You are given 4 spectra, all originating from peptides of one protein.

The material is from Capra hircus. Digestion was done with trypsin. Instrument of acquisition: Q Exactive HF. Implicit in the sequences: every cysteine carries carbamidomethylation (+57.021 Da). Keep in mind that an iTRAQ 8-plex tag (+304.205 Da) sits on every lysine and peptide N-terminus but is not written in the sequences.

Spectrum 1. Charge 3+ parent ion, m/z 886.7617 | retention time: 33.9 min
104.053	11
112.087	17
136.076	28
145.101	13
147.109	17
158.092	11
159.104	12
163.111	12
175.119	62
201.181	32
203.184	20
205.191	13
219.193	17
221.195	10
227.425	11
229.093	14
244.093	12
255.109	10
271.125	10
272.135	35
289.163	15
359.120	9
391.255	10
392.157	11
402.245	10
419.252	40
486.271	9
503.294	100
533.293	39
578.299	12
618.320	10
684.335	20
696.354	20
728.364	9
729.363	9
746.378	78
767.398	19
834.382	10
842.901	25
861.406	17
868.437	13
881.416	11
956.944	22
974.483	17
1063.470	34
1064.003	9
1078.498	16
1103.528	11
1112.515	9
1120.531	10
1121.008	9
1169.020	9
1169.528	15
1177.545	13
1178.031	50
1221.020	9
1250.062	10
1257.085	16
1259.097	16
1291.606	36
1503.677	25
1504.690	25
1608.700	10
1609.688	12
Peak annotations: 503.294 = y4, 746.378 = y6, 175.119 = y1, 419.252 = b1, 533.293 = b2, 1291.606 = y11, 272.135 = y2-17, 136.076 = Y immonium, 1504.690 = y13 isotope, 842.901 = b12^2+, 1503.677 = y13, 956.944 = b14^2+, 684.335 = b9^2+, 696.354 = b3, 767.398 = b4, 112.087 = R-17 immonium, 974.483 = y8, 861.406 = y7, 1078.498 = b16^2+, 289.163 = y2, 868.437 = b5, 244.093 = DQ internal, 578.299 = b7^2+, 104.053 = M immonium, 158.092 = y1-17, 1103.528 = y9, 834.382 = b12-17^2+, 1120.531 = y19^2+, 402.245 = y3, 618.320 = y5, 391.255 = a1, 729.363 = y6-17, 728.364 = y6-18, 486.271 = y4-17, 359.120 = DQD internal
Best match: NNYATMRPDSTEIDQDTINR (confidence 0.99)

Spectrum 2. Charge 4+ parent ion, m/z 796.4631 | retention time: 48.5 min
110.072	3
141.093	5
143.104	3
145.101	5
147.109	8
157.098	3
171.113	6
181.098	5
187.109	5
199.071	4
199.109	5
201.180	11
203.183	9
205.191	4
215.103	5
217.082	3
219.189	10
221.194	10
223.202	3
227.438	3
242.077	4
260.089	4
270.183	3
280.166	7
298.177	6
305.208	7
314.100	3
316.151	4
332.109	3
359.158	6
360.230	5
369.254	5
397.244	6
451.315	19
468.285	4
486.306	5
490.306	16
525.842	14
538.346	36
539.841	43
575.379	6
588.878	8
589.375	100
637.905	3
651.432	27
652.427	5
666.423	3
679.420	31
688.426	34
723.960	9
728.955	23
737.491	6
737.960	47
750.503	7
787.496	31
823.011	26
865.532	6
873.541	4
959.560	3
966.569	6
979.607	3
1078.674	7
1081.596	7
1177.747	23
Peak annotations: 589.375 = b5^2+, 737.960 = b8^2+, 539.841 = b4^2+, 538.346 = y2, 688.426 = b7^2+, 787.496 = b9^2+, 679.420 = b7-18^2+, 651.432 = y3, 823.011 = b10^2+, 1177.747 = b5, 728.955 = b8-18^2+, 451.315 = y1, 490.306 = b3^2+, 305.208 = whole tag, 1081.596 = y7, 1078.674 = b4, 750.503 = y4, 280.166 = VPT-18 internal, 966.569 = y6, 397.244 = VVPT internal, 298.177 = VPT internal, 171.113 = VA internal, 865.532 = y5, 369.254 = b1^2+, 215.103 = DV internal, 242.077 = GSD-18 internal, 260.089 = GSD internal, 199.071 = DT-18 internal, 316.151 = VDT internal, 332.109 = DTD internal, 157.098 = VG internal, 217.082 = DT internal, 637.905 = b6^2+, 979.607 = b3
Best match: KQNVVPTVVAVGSDVDTDVLSK (confidence 0.99)

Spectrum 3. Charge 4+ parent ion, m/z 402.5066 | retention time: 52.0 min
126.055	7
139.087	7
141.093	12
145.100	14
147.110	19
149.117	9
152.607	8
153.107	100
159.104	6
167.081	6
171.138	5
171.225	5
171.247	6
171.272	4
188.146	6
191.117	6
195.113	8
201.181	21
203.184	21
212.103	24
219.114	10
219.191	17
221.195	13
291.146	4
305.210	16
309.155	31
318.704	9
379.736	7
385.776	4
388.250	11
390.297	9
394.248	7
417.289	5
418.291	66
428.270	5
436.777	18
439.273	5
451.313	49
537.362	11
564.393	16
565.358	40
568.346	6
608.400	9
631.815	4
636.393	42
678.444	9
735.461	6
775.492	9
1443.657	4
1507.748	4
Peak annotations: 418.291 = b1, 451.313 = y1, 636.393 = b3, 565.358 = b2, 212.103 = PN internal, 436.777 = y5^2+, 305.210 = whole tag, 564.393 = y2, 388.250 = y4^2+, 537.362 = a2, 390.297 = a1, 775.492 = y4, 678.444 = y3, 608.400 = a3, 379.736 = y4-17^2+, 735.461 = b4, 428.270 = y5-17^2+
Best match: LFAVPPNLK (confidence 0.99)

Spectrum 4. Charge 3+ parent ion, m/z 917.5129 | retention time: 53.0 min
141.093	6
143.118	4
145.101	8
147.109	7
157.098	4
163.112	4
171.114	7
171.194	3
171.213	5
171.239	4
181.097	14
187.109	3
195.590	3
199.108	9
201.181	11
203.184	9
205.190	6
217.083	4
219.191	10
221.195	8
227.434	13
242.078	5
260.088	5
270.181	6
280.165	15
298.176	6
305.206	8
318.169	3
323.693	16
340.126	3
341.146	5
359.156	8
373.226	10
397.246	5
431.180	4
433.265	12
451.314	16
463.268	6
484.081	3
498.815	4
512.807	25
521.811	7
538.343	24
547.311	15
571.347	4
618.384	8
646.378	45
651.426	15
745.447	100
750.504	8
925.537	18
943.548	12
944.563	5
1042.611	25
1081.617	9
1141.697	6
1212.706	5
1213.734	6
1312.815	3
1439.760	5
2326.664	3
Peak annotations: 745.447 = b4, 646.378 = b3, 1042.611 = b7, 538.343 = y2, 925.537 = b6-18, 451.314 = y1, 547.311 = b2, 280.165 = VPT-18 internal, 651.426 = y3, 181.097 = PT-18 internal, 433.265 = b1, 943.548 = b6, 1081.617 = y7, 199.108 = PT internal, 618.384 = a3, 750.504 = y4, 359.156 = VGSD internal, 298.176 = VPT internal, 270.181 = VVA internal, 1141.697 = b8, 1212.706 = b9, 260.088 = GSD internal, 1439.760 = y11, 157.098 = VG internal, 217.083 = DT internal
Best match: QNVVPTVVAVGSDVDTDVLSK (confidence 0.99)

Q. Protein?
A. Collagen alpha-2(VI) chain (COL6A2, A0A8C2NYL9).

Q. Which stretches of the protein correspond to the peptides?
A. LFAVPPNLK (195-203), NNYATMRPDSTEIDQDTINR (222-241), KQNVVPTVVAVGSDVDTDVLSK (974-995), QNVVPTVVAVGSDVDTDVLSK (975-995).

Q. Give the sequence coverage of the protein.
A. 51 of 1027 residues; coverage 5%.